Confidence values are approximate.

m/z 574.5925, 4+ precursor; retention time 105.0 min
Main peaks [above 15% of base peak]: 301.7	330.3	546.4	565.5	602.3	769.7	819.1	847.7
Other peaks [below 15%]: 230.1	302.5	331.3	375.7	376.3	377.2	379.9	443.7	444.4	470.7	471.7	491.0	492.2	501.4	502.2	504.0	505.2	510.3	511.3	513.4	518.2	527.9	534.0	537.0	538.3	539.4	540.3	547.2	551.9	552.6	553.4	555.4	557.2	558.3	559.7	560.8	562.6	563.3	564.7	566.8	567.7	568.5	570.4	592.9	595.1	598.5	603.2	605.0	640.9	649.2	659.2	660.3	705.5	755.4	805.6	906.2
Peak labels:
  301.7 y3(2+)
  330.3 y4(2+)
  376.3 y1
  377.2 y1 13C
  505.2 y2
  602.3 y3
  603.2 y3 13C
  659.2 y4
  660.3 y4 13C
  705.5 b11(2+)
  769.7 b12(2+)
  819.1 b13(2+)
  847.7 b14(2+)
Best match: (tmt)-EAIGAVIHYLLQVGPEK(tmt), 99%
Molecular formula: C101[13C]8H177N23[15N]2O28; Explained intensity: 51%; Backbone bonds with an ion: 6 of 16; Protein's organism: Mus musculus; Order not fixed by the main ion series: E1-L11

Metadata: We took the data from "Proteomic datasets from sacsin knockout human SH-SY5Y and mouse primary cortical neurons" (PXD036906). In terms of species, the sample is from Mus musculus. Proteolysis was carried out with trypsin. Tandem mass spectra were obtained by CID. Fragment tolerance: 0.5 m/z.